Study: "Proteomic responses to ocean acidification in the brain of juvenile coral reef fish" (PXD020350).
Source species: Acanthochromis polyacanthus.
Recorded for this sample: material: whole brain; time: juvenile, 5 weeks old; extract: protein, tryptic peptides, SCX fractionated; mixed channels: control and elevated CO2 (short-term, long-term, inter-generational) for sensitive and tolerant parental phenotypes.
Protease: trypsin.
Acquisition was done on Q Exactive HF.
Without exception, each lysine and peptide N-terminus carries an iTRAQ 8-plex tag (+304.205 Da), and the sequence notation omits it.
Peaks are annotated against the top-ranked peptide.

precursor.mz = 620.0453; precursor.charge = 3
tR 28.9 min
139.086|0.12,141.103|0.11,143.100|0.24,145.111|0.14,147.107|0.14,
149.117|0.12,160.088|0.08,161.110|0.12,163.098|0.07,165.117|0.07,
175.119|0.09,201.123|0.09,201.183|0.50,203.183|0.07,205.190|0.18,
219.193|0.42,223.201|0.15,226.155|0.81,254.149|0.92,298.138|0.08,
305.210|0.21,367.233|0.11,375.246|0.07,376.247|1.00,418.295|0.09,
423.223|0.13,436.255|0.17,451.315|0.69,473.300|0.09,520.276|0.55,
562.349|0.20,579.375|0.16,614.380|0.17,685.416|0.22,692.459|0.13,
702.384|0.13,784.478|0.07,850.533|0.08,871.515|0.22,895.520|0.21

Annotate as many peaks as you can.
451.315: y_1 | 579.375: y_2 | 692.459: y_3 | 850.533: y_5 | 376.247: b_1 | 473.300: b_2 | 895.520: b_6 | 562.349: y_2-17 | 614.380: prec-17^3 | 423.223: int(PPLD) | 520.276: int(PPPLD) | 305.210: cleaved tag

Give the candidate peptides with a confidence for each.
APPPLDISALQK
Estimated confidence: very strong, 99%
Alternatives: none

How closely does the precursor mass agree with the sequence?
With a calculated m/z of 620.0468, the error comes to -2.4 ppm.

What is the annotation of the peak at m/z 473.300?
Assignment for m/z 473.300: b_2, i.e. the first 2 residues (AP), charge 1+.